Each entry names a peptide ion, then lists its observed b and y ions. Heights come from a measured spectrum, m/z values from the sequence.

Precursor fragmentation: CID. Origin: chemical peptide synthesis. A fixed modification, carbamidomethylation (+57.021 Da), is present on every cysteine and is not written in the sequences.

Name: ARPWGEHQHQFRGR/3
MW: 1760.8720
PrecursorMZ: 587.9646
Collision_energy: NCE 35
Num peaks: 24
228.146 6 b2
232.140 1 y2
284.653 1 b5^2+
400.717 4 y6^2+
417.704 3 b7^2+
464.747 3 y7^2+
481.733 5 b8^2+
511.278 2 b4
533.276 34 y8^2+
535.310 7 y4
550.263 5 b9^2+
568.299 24 b5
614.292 3 b10^2+
626.308 9 y10^2+
663.369 3 y5
687.826 7 b11^2+
697.342 16 b6
719.348 5 y11^2+
765.877 2 b12^2+
767.874 100 y12^2+
794.387 4 b13^2+
800.427 2 y6
834.401 5 b7
962.459 4 b8

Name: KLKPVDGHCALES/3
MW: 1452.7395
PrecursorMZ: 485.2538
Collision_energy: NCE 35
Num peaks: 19
235.092 4 y2
283.705 1 b5^2+
341.218 18 b6^2+
348.177 1 y3
369.729 9 b7^2+
370.281 1 b3
438.259 7 b8^2+
444.679 35 y8^2+
467.334 18 b4
518.274 3 b9^2+
553.792 29 b10^2+
566.402 3 b5
579.244 3 y5
606.788 1 y11^2+
610.334 53 b11^2+
663.330 13 y12^2+
674.856 100 b12^2+
681.429 1 b6
773.325 6 y7

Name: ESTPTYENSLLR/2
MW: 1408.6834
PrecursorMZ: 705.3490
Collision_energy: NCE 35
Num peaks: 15
288.203 5 y2
318.130 2 b3
401.287 4 y3
488.319 6 y4
498.261 6 y8^2+
546.788 100 y9^2+
597.312 25 y10^2+
602.362 14 y5
679.293 12 b6
731.405 29 y6
894.468 16 y7
995.516 3 y8
1092.568 35 y9
1193.616 2 y10
1235.579 1 b11

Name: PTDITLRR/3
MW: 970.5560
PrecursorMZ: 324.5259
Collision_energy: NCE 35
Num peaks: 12
175.119 10 y1
199.108 6 b2
222.656 1 y3^2+
273.180 3 y4^2+
314.135 7 b3
329.722 71 y5^2+
387.235 100 y6^2+
399.229 4 b7^2+
427.219 4 b4
437.759 85 y7^2+
528.266 3 b5
545.352 1 y4

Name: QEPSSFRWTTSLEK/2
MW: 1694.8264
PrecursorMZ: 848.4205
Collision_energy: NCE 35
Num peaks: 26
258.108 2 b2
276.155 1 y2
389.239 1 y3
476.271 3 y4
577.319 3 y5
584.311 2 y9^2+
610.788 1 b10^2+
627.828 2 y10^2+
654.304 1 b11^2+
678.367 3 y6
710.846 10 b12^2+
719.870 100 y12^2+
775.368 13 b13^2+
784.391 10 y13^2+
832.395 4 b7
864.446 3 y7
1018.474 1 b8
1020.547 2 y8
1119.522 2 b9
1167.616 2 y9
1220.569 2 b10
1254.648 2 y10
1307.601 3 b11
1420.686 6 b12
1438.733 10 y12
1549.728 6 b13

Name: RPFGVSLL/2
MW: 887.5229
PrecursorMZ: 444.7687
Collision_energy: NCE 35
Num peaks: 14
132.102 10 y1
245.186 14 y2
254.161 18 b2
322.679 4 b6^2+
332.218 13 y3
379.221 100 b7^2+
401.230 4 b3
431.286 3 y4
458.251 2 b4
488.308 1 y5
557.319 40 b5
635.376 12 y6
644.352 29 b6
757.436 80 b7

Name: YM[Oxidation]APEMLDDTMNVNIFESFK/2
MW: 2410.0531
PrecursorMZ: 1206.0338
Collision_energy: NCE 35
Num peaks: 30
381.213 12 y3
382.143 8 b3
510.256 12 y4
657.324 44 y5
739.279 12 b6
770.408 16 y6
780.356 8 y13^2+
852.363 20 b7
884.451 80 y7
966.940 8 y16^2+
967.390 20 b8
983.520 32 y8
1015.466 96 y17^2+
1050.984 100 y18^2+
1082.417 24 b9
1097.563 48 y9
1124.502 16 y19^2+
1183.465 44 b10
1228.603 24 y10
1314.505 12 b11
1329.651 44 y11
1428.548 16 b12
1444.678 56 y12
1527.616 32 b13
1559.705 84 y13
1641.659 8 b14
1672.789 36 y14
1754.743 28 b15
1803.829 16 y15
1901.812 8 b16

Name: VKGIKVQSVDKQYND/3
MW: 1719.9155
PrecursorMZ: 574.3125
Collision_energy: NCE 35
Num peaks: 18
228.171 4 b2
248.088 1 y2
398.276 2 b4
411.151 1 y3
470.303 3 b9^2+
526.371 2 b5
527.816 3 b10^2+
539.210 3 y4
655.893 2 b12^2+
662.331 3 y11^2+
667.305 2 y5
718.873 2 y12^2+
737.425 7 b13^2+
747.383 100 y13^2+
782.332 5 y6
794.446 8 b14^2+
811.431 4 y14^2+
968.432 2 y8

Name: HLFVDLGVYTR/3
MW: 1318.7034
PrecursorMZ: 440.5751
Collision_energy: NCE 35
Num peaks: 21
175.119 32 y1
220.119 7 y3^2+
269.653 24 y4^2+
276.167 18 y2
298.164 39 y5^2+
306.661 3 b5^2+
354.706 25 y6^2+
363.203 40 b6^2+
391.713 55 b7^2+
398.219 1 b3
412.219 7 y7^2+
497.287 5 b4
522.779 19 b9^2+
538.298 30 y4
573.303 7 b10^2+
595.320 51 y5
612.314 49 b5
708.404 2 y6
725.398 26 b6
782.420 100 b7
881.488 8 b8

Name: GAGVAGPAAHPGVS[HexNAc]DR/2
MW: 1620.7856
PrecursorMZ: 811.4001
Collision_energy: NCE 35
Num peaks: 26
285.156 1 b4
356.193 4 b5
395.204 3 b10^2+
413.214 4 b6
580.257 7 y3
581.304 6 b8
605.297 17 y10^2+
633.807 37 y11^2+
652.341 13 b9
669.326 25 y12^2+
679.326 3 y4
718.860 3 y13^2+
736.347 6 y5
747.371 14 y14^2+
782.889 2 y15^2+
789.400 100 b10
833.400 100 y6
886.453 2 b11
970.459 34 y7
1041.496 9 y8
1042.543 17 b13
1112.533 2 y9
1209.586 18 y10
1266.607 21 y11
1337.644 10 y12
1447.681 8 b15

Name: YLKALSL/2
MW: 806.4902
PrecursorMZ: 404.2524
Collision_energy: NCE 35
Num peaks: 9
132.102 7 y1
219.134 16 y2
277.155 35 b2
338.705 4 b6^2+
476.287 1 b4
531.350 100 y5
589.371 19 b5
644.434 9 y6
676.403 25 b6